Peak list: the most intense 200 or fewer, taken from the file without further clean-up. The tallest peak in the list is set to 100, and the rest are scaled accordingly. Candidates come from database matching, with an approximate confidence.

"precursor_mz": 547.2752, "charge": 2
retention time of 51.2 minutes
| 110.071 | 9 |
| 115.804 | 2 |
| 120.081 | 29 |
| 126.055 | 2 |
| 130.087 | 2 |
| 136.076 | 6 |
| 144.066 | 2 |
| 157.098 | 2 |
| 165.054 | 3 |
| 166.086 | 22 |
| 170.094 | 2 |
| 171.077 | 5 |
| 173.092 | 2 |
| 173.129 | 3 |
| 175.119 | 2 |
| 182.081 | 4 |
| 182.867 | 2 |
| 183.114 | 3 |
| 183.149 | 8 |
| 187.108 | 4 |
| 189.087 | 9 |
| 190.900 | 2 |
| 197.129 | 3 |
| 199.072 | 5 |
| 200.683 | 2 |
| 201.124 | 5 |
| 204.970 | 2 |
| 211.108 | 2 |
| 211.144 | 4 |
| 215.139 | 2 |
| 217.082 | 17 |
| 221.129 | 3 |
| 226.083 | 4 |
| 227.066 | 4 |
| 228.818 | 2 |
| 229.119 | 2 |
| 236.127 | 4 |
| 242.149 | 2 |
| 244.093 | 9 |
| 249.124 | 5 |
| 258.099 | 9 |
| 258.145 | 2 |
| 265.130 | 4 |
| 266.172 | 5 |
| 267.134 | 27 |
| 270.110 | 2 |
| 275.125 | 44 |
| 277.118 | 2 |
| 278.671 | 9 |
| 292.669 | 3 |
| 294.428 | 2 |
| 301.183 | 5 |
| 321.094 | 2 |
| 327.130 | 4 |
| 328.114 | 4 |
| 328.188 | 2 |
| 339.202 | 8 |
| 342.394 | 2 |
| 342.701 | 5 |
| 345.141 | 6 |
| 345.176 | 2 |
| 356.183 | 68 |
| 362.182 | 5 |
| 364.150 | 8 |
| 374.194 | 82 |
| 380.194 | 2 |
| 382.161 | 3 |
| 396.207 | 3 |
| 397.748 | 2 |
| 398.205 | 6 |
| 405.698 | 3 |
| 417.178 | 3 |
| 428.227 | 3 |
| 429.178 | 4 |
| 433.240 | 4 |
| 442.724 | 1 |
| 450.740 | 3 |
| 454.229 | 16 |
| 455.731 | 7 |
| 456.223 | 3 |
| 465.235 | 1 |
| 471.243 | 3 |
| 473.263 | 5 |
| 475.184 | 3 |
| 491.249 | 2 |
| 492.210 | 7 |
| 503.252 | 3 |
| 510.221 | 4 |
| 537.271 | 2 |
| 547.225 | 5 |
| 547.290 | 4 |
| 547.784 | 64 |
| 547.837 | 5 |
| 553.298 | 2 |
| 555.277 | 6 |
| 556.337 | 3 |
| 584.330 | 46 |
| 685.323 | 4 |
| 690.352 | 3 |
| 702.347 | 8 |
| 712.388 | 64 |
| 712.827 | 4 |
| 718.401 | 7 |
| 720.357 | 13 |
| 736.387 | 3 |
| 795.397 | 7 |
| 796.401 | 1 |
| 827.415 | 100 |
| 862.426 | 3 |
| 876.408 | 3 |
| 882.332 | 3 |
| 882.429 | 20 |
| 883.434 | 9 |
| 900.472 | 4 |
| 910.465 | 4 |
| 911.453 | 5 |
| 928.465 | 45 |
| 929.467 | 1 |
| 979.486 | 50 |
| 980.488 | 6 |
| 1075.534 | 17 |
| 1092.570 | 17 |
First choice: HHVPIQDTF - confident, 99%
Monoisotopic mass: 1092.5352 Da | Matched intensity: 62% | Bonds covered: 7 of 8 | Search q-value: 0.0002 | Protein's organism: Homo sapiens | Residues the ladder does not order: none
Ion assignments: H immonium 110.071, F immonium 120.081, y1 166.086, PI-CO internal 183.149, DT-CO internal 189.087, VP internal 197.129, DT-H2O internal 199.072, PI internal 211.144, DT internal 217.082, b4++ 236.127, IQ internal 242.149, QD internal 244.093, y2-H2O 249.124, y2 267.134, b2 275.125, b5++ 292.669, QDT-H2O internal 327.130, PIQ internal 339.202, QDT internal 345.141, b3-H2O 356.183, y3-H2O 364.150, b3 374.194, y3 382.161, b7-NH3++ 405.698, PIQD internal 454.229, b8-H2O++ 455.731, b8-NH3++ 456.223, b4 471.243, y4-H2O 492.210, y4 510.221, PIQDT internal 555.277, a5 556.337, b5 584.330, y6-H2O 702.347, b6 712.388, y6 720.357, b7 827.415, a8 900.472, b8 928.465, b8 isotope 929.467

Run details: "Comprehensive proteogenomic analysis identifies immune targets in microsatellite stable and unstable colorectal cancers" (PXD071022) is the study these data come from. In terms of species, the sample is from Homo sapiens. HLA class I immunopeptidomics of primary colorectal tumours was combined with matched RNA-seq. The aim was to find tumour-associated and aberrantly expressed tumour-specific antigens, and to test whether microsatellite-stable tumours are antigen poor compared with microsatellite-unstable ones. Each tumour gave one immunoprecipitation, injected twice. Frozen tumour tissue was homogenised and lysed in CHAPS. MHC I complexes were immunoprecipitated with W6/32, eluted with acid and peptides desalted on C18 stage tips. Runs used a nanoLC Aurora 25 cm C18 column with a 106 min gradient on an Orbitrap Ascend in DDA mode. Experimental condition: material: primary tumor tissue (colon); clinical group: colorectal adenocarcinoma; extract: HLA class I peptides (W6/32 immunoprecipitation). Data were acquired on peptides that had not been treated with a protease. Instrument of acquisition: Orbitrap Ascend.